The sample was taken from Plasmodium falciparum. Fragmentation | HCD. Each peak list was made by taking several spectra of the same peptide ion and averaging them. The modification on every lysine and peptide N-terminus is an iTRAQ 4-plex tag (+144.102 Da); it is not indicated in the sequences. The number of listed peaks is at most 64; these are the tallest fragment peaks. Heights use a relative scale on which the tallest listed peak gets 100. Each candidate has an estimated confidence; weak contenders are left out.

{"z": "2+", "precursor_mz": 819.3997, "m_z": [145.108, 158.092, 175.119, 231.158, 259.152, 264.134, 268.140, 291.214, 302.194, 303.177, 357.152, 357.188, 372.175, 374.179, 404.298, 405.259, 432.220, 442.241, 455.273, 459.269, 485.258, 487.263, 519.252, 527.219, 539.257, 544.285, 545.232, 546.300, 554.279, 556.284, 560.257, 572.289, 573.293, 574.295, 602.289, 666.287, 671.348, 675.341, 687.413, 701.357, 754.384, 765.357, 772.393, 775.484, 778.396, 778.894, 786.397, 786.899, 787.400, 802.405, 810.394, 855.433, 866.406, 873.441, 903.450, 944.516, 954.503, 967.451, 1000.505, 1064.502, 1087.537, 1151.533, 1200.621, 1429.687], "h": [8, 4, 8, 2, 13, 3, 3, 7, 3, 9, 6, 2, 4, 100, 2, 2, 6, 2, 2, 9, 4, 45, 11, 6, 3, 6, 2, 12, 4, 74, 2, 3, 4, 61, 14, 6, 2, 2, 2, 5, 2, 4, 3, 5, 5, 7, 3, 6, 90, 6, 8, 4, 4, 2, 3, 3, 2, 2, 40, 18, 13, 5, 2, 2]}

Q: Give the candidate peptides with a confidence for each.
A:
  NDLSPTTVM[Oxidation]SEGAR | 99%

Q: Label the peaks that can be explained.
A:
175.119: y(1)
303.177: y(3)
432.220: y(4)
519.252: y(5)
666.287: y(6)
765.357: y(7)
866.406: y(8)
967.451: y(9)
1064.502: y(10)
1151.533: y(11)
259.152: b(1)
374.179: b(2)
487.263: b(3)
574.295: b(4)
671.348: b(5)
772.393: b(6)
873.441: b(7)
158.092: y(1)-NH3
602.289: y(6)-CH4SO
701.357: y(7)-CH4SO
802.405: y(8)-CH4SO
903.450: y(9)-CH4SO
1000.505: y(10)-CH4SO
1087.537: y(11)-CH4SO
1200.621: y(12)-CH4SO
357.152: b(2)-NH3
556.284: b(4)-H2O
754.384: b(6)-H2O
855.433: b(7)-H2O
954.503: b(8)-H2O
231.158: a(1)
459.269: a(3)
546.300: a(4)
787.400: precursor-CH4SO++
810.394: precursor-H2O++
145.108: intact tag

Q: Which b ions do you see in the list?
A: b1, b2, b3, b4, b5, b6 and b7.

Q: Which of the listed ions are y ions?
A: y1, y3, y4, y5, y6, y7, y8, y9, y10 and y11.

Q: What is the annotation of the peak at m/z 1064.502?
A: The ion y(10) accounts for m/z 1064.502: the last 10 residues (PTTVMSEGAR), charge 1+.